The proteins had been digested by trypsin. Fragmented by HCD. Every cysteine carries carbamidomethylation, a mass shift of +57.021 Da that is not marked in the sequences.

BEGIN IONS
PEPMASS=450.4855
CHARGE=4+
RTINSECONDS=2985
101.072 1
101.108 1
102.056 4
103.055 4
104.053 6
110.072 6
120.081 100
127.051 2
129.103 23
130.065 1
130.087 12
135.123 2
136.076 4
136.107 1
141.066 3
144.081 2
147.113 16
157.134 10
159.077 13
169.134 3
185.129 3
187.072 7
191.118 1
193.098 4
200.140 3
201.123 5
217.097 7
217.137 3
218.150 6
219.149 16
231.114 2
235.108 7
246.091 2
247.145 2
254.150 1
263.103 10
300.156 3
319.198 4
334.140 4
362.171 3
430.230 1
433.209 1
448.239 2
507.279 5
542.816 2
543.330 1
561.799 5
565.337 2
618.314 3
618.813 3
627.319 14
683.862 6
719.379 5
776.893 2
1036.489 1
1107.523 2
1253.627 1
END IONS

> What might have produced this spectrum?
VFDAIMNFRKEETAK
Confidence: 99%

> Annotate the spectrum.
| m/z | ion |
|---|---|
| 101.11 | imm(K) |
| 102.06 | imm(E) |
| 104.05 | imm(M) |
| 120.08 | imm(F) |
| 129.10 | y1-H2O |
| 130.09 | y1-NH3 |
| 147.11 | y1 |
| 157.13 | internal-AI-CO |
| 159.08 | internal-DA-CO |
| 185.13 | internal-AI |
| 187.07 | internal-DA |
| 200.14 | y2-H2O |
| 201.12 | y2-NH3 |
| 218.15 | y2 |
| 219.15 | a2 |
| 235.11 | internal-FD-CO |
| 246.09 | internal-MN |
| 247.15 | b2 |
| 263.10 | internal-FD |
| 300.16 | internal-DAI |
| 319.20 | y3 |
| 334.14 | internal-FDA |
| 362.17 | b3 |
| 430.23 | y4-H2O |
| 433.21 | b4 |
| 448.24 | y4 |
| 561.80 | y9++ |
| 618.31 | y10-H2O++ |
| 618.81 | y10-H2O++ M+1 |
| 627.32 | y10++ |
| 683.86 | y11++ |
| 719.38 | y12++ |
| 776.89 | y13++ |
| 1253.63 | y10 |

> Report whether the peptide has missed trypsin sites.
2, namely after R9 and K10.

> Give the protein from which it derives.
Elongation factor 2 (Eef2, P58252), residues 300 to 314.